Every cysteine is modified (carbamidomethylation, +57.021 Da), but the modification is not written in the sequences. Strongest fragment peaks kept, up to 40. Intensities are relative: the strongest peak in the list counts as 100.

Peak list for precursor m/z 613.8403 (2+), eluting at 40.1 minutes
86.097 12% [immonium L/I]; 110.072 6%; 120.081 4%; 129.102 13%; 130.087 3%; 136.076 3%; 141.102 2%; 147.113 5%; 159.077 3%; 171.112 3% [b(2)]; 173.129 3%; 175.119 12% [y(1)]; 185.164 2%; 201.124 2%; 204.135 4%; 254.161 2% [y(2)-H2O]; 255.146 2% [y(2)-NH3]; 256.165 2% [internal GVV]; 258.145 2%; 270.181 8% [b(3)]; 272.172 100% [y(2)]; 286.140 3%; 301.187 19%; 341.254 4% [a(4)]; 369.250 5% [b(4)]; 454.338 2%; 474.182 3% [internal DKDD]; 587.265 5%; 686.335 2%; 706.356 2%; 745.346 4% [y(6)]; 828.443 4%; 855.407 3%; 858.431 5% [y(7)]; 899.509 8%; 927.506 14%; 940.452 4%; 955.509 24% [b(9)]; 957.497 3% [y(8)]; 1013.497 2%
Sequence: LGVVLDKDDPR, probability 0.99
Calculated mass: 1225.6667 Da
Precursor mass error: -0.5 ppm
Backbone bonds with an ion: 6 of 10
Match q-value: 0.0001

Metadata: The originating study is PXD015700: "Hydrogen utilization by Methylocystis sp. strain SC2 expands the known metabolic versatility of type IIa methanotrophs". The sample originates from Methylocystis hydrogenophila. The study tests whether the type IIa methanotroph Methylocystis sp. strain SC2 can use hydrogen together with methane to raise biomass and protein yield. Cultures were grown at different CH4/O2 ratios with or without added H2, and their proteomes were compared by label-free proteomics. Sample conditions: strain: SC2; material: cells. Proteins were subjected to digestion with trypsin. Data acquired on Q Exactive.